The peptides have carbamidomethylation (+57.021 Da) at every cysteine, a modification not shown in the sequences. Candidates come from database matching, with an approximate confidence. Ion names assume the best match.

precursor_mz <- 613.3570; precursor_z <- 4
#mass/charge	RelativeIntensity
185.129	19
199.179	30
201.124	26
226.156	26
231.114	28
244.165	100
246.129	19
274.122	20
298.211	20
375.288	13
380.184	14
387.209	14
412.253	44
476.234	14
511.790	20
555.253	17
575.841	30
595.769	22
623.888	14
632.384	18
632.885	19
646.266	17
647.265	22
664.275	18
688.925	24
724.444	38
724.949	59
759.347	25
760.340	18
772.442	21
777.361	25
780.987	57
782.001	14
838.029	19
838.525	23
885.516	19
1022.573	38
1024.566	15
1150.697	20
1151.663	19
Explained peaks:
y2: 244.165
y4: 412.253
y7: 772.442
y8: 885.516
y9: 1022.573
y9^2: 511.790
y10^2: 575.841
y11^2: 632.384
y12^2: 688.925
y13^2: 724.444
y14^2: 780.987
b5: 664.275
b6: 777.361
y2-18: 226.156
b5-18: 646.266
b6-18: 759.347
b6-17: 760.340
int(LA): 185.129
int(LC-28): 246.129
int(LC): 274.122
int(LLA): 298.211
int(LCL): 387.209
y11^2 M+1: 632.885
y13^2 M+1: 724.949
Match: QFDLCLLLALIKHLNVFPAPK
How sure: 99%
Chemical formula: C117H188N28O27S
Calculated monoisotopic mass: 2449.3919 Da
Mass error: +2.8 ppm
Intensity explained: 70%
Backbone bonds with an ion: 12 of 20
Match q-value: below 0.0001
From protein: E3 ubiquitin-protein ligase DZIP3 (DZIP3, Q86Y13)
Position in protein: 464-484
Protein's organism: Homo sapiens
Measured neutral mass: 2449.399 Da
Order taken from the database: Q1-C5, N15-F17, P18-A19, P20-K21

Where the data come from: This sample is of Homo sapiens origin. Sample details: strain: HEK293T; material: cells; genotype: overexpression of GFP-USF2; treatment: GFP-Trap pull-down (bait GFP-USF2); extract: GFP-Trap eluate. The sample was digested using trypsin. Measured on Orbitrap Exploris 240 (HCD).